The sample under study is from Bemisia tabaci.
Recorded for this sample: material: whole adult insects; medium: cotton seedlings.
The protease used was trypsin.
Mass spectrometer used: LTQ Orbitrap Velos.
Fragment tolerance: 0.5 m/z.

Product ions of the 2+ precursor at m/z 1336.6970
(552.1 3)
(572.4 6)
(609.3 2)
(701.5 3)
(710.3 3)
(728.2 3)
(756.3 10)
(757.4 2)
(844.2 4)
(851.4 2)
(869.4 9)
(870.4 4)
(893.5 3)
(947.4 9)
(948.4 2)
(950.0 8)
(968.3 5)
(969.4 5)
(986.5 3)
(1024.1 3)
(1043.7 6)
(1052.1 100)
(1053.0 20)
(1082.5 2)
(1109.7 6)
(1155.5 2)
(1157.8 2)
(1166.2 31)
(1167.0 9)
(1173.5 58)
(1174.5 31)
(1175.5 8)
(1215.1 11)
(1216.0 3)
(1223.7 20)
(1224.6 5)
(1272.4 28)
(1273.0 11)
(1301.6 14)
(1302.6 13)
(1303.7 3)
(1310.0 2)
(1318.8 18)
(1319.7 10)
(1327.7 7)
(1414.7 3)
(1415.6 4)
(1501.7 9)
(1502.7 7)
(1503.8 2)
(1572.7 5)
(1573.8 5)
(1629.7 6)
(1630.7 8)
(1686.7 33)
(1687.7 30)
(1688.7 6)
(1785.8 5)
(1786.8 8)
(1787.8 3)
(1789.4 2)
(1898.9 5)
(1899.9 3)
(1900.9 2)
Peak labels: y5 at 572.4; y8 at 947.4; y10 at 1173.5; y11 at 1301.6; y12 at 1414.7; y13 at 1501.7; y14 at 1572.7; y15 at 1629.7; y16 at 1686.7; y17 at 1785.8; y17++ at 893.5; y18 at 1898.9; y18++ at 950.0; y20++ at 1052.1; y21++ at 1109.7; y22++ at 1166.2; y23++ at 1223.7; y24++ at 1272.4; y10-H2O at 1155.5; b5-H2O at 552.1; b7-H2O at 756.3; b9-H2O at 968.3; b11-H2O at 1082.5; precursor-H2O++ at 1327.7; b7-H2O isotope at 757.4; y8 isotope at 948.4; y10 isotope at 1174.5; y11 isotope at 1302.6; y13 isotope at 1502.7; y14 isotope at 1573.8; y16 isotope at 1687.7; y18 isotope at 1899.9
ID: EPDIDGFLVGGASLKPEFVEIVNAR, confident
PTMs: none; Molecular formula: C121H190N30O38; Precursor error: -2.4 ppm; Share of listed intensity explained: 72%; Bond coverage: 16 of 24; Order not shown by the fragments: G6-F7, P16-E17, F18-E20, I21-R25